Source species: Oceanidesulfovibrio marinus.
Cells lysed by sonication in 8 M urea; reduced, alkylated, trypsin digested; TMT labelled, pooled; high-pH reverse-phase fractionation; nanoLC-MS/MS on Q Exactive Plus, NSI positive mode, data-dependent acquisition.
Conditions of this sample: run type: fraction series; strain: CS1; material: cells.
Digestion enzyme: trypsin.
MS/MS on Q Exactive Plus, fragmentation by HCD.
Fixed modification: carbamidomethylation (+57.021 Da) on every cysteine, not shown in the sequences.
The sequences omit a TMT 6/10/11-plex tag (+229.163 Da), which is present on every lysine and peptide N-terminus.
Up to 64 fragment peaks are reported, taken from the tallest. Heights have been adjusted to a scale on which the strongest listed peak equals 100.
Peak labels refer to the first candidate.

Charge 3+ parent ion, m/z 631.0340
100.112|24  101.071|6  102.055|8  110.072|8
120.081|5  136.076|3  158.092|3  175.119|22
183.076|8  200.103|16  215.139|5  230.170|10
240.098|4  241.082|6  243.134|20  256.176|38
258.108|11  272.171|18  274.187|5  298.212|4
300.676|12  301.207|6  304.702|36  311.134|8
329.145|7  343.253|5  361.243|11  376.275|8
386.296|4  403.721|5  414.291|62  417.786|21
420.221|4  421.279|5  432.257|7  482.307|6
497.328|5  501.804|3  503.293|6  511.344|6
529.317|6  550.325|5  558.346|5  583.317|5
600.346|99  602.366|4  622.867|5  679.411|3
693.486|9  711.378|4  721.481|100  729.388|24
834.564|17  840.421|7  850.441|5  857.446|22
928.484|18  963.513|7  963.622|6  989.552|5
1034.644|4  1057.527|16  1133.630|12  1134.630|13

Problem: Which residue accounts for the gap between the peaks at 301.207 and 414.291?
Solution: The residue matching the gap of 113.084 is leucine or isoleucine (L/I), residue mass 113.084.

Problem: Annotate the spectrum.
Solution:
m/z 175.119: y1 +R
m/z 274.187: y2 +V
m/z 432.257: y4 +GT
m/z 503.293: y5 +A
m/z 600.346: y6 +P
m/z 300.676: y6^2
m/z 729.388: y7 +E
m/z 857.446: y8 +Q
m/z 928.484: y9 +A
m/z 1057.527: y10 +E
m/z 301.207: b1 +A
m/z 414.291: b2 +L
m/z 511.344: b3 +P
m/z 721.481: b5 +PL
m/z 834.564: b6 +I
m/z 1034.644: b8 +EA
m/z 158.092: y1-NH3
m/z 256.176: y2-H2O
m/z 583.317: y6-NH3
m/z 711.378: y7-H2O
m/z 840.421: y8-NH3
m/z 420.221: y8-H2O^2
m/z 386.296: a2
m/z 693.486: a5
m/z 200.103: internal AQ
m/z 215.139: internal IE-CO
m/z 240.098: internal QE-H2O
m/z 243.134: internal IE
m/z 258.108: internal QE
m/z 311.134: internal EAQ-H2O
m/z 329.145: internal EAQ
m/z 421.279: internal LPPL
m/z 550.325: internal PPLIE
m/z 101.071: immonium Q
m/z 102.055: immonium E
m/z 230.170: tag ion

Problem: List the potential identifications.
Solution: ALPPLIEAQEPAGTVR
Probability correct: 99%